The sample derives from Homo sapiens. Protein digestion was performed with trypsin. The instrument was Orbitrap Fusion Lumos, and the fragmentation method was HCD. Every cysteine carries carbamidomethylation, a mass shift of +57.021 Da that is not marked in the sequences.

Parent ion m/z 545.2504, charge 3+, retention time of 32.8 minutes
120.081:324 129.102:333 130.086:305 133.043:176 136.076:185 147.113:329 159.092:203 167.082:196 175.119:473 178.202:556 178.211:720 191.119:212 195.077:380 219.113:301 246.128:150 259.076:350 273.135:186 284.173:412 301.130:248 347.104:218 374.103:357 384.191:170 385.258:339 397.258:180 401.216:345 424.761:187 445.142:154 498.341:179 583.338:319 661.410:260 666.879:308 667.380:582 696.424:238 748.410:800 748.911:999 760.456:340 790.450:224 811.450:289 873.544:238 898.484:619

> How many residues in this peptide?
Its length is 13 residues.

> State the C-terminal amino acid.
Lysine (K)

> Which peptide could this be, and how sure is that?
{"EM(ox)DACLSDIWLHK": 0.99}

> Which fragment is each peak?
y1-H2O = 129.102, y1-NH3 = 130.086, C(cam) immonium = 133.043, y1 = 147.113, W immonium = 159.092, b2-H2O = 259.076, y2 = 284.173, int(DAC) = 347.104, b3-H2O = 374.103, y3 = 397.258, b4-H2O = 445.142, y4 = 583.338, y5 = 696.424, y6 = 811.450, y7 = 898.484

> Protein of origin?
3'-5' RNA helicase YTHDC2 (YTHDC2, Q9H6S0), residues 468 to 480.

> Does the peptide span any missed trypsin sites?
Zero missed sites.

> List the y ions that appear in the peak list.
y1, y2, y3, y4, y5, y6 and y7.

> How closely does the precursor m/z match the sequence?
Theory gives m/z 545.2498; the error is then +1.1 ppm.